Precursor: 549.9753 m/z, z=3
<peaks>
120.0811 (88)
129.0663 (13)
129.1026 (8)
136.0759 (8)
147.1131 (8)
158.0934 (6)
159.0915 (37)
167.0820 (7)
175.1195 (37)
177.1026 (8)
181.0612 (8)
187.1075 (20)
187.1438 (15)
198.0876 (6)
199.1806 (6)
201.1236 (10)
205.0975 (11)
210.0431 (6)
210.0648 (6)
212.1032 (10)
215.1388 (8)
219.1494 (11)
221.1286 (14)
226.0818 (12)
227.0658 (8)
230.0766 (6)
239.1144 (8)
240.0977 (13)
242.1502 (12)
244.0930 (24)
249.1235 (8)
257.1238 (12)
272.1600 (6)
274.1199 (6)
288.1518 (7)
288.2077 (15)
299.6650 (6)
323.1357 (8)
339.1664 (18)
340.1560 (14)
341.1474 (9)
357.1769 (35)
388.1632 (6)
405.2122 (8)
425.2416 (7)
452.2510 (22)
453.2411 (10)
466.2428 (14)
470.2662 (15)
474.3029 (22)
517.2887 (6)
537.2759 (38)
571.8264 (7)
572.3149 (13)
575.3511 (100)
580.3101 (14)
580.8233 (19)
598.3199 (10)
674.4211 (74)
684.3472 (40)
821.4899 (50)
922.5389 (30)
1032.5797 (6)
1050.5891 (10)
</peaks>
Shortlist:
1. QDLIQQTFVTK(cm)IR: 0.75
Ion assignments: 120.08 -> imm. F, 158.09 -> y1-NH3, 175.12 -> y1, 201.12 -> int VT, 221.13 -> int TF-CO, 226.08 -> b2-H2O, 227.07 -> b2-NH3, 242.15 -> int IQ, 244.09 -> b2, 249.12 -> int TF, 257.12 -> int QQ, 288.21 -> y2, 339.17 -> b3-H2O, 357.18 -> b3, 452.25 -> b4-H2O, 470.27 -> b4, 474.30 -> y3, 517.29 -> y8-NH3 2+, 575.35 -> y4, 580.31 -> b5-H2O, 580.82 -> y9-H2O 2+, 598.32 -> b5, 674.42 -> y5, 821.49 -> y6, 922.54 -> y7, 1032.58 -> y8-H2O, 1050.59 -> y8

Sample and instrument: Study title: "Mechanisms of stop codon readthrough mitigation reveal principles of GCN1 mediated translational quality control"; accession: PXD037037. The study covers Caenorhabditis elegans and Homo sapiens. Proteins were subjected to digestion with trypsin. Instrument and fragmentation method: Q Exactive HF, HCD.